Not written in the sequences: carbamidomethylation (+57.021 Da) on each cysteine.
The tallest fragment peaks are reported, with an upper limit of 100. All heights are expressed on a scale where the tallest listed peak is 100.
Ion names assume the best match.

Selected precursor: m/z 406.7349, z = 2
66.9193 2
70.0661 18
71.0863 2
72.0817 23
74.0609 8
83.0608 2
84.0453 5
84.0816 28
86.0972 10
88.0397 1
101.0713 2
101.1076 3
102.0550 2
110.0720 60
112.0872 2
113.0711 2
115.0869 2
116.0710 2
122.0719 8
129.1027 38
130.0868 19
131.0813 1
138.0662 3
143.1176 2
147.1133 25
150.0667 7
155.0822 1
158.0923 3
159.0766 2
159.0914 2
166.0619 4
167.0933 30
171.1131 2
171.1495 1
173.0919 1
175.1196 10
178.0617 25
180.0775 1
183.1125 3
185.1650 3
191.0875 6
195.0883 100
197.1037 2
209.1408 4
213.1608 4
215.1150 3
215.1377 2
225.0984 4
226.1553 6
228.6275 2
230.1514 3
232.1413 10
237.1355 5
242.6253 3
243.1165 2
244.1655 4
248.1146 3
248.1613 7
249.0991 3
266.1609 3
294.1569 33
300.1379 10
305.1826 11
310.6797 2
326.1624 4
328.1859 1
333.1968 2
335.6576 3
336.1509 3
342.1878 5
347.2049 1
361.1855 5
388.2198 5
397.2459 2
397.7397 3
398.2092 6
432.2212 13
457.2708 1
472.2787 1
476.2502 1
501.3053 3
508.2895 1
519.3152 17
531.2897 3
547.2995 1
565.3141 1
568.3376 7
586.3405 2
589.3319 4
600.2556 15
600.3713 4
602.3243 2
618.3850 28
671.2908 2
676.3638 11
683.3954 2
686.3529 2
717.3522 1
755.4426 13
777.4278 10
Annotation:
y1 +K	147.11
y2 +T	248.16
y3 +G	305.18
y5 +LT	519.32
y6 +V	618.39
y7 +H	755.44
b2 +GH	195.09
b3 +V	294.16
b5 +LT	508.29
b6 +G	565.31
y1-H2O	129.10
y1-NH3	130.09
y2-H2O	230.15
y4-H2O	388.22
y5-H2O	501.31
y6-H2O	600.37
b6-H2O	547.30
a2	167.09
a3	266.16
internal TG-CO	131.08
internal TG	159.08
internal VL-CO	185.17
internal HV-CO	209.14
internal VL	213.16
internal LT	215.14
internal HV	237.14
V immonium	72.08
T immonium	74.06
K-NH3 immonium	84.08
L/I immonium	86.10
K immonium	101.11
H immonium	110.07
Candidates, best first:
  GHVLTGTK	almost certain, 99%
Chemical formula: C35H61N11O11; Calculated mass: 811.4552 Da; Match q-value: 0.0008; Protein match: Dibenzothiophene monooxygenase (soxC3, A0ABY3ZHL3); Residues: 169-176; Observed mass: 811.455 Da; Residues the ladder does not order: L4-T5

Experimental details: The specimen is from Streptomyces rimosus subsp. rimosus. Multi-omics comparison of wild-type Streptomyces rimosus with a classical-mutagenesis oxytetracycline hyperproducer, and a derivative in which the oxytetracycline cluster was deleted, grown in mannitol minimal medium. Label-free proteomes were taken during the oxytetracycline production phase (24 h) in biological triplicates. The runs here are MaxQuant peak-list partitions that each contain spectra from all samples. Recorded for this sample: material: cells. Proteins were proteolysed with trypsin. The experiment used Q Exactive HF as its mass spectrometer. Fragment peaks have been charge-reduced to 1+ wherever their charge could be determined.